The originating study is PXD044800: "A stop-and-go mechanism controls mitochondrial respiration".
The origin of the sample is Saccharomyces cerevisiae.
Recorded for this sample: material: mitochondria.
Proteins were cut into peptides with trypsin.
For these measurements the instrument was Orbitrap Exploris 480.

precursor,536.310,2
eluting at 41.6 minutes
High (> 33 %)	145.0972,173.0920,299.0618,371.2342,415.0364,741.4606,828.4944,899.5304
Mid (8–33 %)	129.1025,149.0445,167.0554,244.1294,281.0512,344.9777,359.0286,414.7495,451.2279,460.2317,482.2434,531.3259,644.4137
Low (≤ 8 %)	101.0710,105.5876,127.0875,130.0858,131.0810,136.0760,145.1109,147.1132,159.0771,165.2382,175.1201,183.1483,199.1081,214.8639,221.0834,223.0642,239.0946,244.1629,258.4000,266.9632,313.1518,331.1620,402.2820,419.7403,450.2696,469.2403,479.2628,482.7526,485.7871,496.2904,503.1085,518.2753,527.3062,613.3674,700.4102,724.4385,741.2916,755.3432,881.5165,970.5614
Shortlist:
#1 TAASPIERVK (confidence 99%)
Monoisotopic mass: 1070.6084 Da; Explained intensity: 55%; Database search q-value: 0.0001
Annotation: y1 (147.1132), y3 (402.2820), y4 (531.3259), y5 (644.4137), y6 (741.4606), y6^2 (371.2342), y7 (828.4944), y7^2 (414.7495), y8 (899.5304), y8^2 (450.2696), y9 (970.5614), y9^2 (485.7871), b2 (173.0920), b3 (244.1294), b4 (331.1620), y1-18 (129.1025), y1-17 (130.0858), y6-17 (724.4385), y8-18 (881.5165), b4-18 (313.1518), a2 (145.0972), p-18^2 (527.3062), internal-AS-28 (131.0810), internal-AS (159.0771), internal-PIER (496.2904)